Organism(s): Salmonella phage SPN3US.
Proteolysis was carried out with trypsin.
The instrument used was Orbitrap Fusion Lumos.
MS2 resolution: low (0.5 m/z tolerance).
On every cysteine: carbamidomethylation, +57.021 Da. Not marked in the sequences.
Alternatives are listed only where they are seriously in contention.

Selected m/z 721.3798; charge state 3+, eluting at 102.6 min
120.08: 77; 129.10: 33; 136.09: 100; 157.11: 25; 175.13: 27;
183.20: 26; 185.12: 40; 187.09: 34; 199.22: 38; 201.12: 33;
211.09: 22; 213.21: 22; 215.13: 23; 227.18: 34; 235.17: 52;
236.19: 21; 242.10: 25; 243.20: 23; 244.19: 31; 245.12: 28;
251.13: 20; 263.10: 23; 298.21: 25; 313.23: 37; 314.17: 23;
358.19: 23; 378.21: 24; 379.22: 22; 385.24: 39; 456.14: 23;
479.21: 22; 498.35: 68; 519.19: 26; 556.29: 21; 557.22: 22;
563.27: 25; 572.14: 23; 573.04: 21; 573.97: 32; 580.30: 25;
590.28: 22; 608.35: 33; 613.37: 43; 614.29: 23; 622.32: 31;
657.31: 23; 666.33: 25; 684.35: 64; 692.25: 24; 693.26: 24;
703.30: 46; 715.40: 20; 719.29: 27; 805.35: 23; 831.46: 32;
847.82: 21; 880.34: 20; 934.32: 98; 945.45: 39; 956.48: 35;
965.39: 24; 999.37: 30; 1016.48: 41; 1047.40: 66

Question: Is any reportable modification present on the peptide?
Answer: Yes. To be listed: cyclisation to pyroglutamate on the N-terminus.

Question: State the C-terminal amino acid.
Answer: Arginine, R.

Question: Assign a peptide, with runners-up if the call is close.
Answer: {"[-17.0265]-QVQHSELELVANFADIPLR": 0.99}

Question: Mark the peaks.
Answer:
F immonium: 120.08
y1-H2O+: 157.11
y1+: 175.13
b2+: 211.09
y3+: 385.24
y4+: 498.35
b5+: 563.27
b10++: 573.97
y5+: 613.37
y5+ 13C: 614.29
b12-H2O++: 657.31
b12++ or y6-H2O+: 666.33
y6+: 684.35
b6+: 692.25
prec-H2O+++: 715.40
b7+: 805.35
y7+: 831.46
b16-H2O++: 880.34
b8+: 934.32
y8+: 945.45
y9+: 1016.48
b9+: 1047.40

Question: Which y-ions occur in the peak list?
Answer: y1, y3, y4, y5, y6, y7, y8 and y9.